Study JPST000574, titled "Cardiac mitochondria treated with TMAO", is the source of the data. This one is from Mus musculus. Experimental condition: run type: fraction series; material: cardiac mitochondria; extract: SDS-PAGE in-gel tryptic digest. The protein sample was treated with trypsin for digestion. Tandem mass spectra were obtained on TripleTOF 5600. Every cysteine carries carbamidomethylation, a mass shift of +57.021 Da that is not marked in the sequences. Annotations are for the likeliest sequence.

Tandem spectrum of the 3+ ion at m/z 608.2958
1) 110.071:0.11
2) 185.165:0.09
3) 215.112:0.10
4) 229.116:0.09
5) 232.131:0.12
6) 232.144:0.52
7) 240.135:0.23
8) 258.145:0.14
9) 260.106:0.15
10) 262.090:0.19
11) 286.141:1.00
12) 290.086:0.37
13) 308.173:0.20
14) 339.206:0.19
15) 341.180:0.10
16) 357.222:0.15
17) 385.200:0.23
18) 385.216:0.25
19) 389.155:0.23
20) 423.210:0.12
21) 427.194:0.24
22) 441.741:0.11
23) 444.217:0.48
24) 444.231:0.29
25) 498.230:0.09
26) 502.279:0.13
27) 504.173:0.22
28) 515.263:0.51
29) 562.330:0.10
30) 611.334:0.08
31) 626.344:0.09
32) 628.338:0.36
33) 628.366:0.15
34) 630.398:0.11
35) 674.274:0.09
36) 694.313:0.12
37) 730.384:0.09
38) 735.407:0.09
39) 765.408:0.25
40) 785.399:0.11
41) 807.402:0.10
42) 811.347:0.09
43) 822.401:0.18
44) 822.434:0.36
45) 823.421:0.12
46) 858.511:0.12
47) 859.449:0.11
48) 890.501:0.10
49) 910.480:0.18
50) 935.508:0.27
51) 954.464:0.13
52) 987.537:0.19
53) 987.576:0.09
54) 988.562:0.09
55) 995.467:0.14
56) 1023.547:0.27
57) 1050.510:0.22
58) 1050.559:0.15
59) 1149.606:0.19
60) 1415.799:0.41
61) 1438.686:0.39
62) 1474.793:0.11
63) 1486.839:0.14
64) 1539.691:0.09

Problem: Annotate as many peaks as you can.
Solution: 232.144 y2, 444.217 y4, 515.263 y5, 628.338 y6, 765.408 y7, 822.434 y8, 935.508 y9, 1149.606 y11, 1438.686 y13, 286.141 b3, 674.274 b6, 215.112 y2-NH3, 427.194 y4-NH3, 498.230 y5-NH3, 258.145 a3, 260.106 int VC, 308.173 int LGH, 110.071 imm H

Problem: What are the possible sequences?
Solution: GDLVCEVDLGHLAPDGR (99%)

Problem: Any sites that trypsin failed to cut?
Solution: It has none.

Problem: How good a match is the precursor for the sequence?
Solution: The calculated value is m/z 608.2966, and the resulting error is -1.3 ppm.

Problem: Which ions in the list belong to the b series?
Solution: b3 and b6.